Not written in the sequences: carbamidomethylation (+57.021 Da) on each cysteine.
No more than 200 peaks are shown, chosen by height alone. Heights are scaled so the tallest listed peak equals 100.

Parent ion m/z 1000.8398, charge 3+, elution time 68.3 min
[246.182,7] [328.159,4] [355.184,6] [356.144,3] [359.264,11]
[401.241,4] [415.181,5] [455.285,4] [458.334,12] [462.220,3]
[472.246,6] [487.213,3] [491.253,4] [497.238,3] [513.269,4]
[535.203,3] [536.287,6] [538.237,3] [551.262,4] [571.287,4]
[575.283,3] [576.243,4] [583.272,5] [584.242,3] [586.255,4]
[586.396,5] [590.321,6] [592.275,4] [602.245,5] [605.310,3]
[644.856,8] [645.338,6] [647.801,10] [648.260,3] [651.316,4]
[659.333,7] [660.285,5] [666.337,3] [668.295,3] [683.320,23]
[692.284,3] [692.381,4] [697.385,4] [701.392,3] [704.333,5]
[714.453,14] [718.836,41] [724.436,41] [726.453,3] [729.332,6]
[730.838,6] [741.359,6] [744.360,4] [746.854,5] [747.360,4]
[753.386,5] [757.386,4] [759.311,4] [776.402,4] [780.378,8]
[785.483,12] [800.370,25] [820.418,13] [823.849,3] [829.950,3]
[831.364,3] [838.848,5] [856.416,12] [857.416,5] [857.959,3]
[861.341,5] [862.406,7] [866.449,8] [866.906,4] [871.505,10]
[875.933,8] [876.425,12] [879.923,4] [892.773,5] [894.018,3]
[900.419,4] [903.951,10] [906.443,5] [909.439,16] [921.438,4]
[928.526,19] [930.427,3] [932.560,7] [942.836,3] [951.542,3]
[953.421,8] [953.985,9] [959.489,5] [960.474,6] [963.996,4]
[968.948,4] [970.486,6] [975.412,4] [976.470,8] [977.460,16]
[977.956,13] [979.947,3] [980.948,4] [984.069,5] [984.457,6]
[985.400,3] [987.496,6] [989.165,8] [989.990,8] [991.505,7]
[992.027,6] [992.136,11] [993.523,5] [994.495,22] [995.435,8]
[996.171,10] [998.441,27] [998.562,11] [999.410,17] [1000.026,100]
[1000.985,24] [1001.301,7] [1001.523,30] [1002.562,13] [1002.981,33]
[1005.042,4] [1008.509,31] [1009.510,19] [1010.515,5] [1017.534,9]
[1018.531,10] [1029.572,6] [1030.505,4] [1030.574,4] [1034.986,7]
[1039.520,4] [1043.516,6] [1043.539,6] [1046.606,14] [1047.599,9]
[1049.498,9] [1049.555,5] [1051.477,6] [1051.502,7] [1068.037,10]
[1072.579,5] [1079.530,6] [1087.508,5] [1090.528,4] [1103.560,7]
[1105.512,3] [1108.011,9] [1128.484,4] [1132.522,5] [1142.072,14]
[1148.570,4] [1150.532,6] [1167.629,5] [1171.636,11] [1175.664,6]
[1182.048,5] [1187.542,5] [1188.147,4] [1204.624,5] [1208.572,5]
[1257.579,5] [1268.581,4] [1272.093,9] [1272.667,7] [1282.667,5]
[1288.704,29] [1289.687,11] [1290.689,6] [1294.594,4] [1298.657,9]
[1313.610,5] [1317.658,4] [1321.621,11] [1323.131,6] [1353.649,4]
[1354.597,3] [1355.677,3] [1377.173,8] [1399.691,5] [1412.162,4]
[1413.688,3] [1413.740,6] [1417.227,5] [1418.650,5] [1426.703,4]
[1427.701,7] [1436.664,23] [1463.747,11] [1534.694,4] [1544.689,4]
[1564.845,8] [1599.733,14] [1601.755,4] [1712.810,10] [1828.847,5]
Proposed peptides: no peptide assigned
Precursor neutral mass: 2999.498 Da

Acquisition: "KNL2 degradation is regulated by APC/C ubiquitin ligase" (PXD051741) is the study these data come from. The analysed material came from Arabidopsis thaliana. The protein sample was treated with trypsin for digestion. Mass spectrometer used: maXis.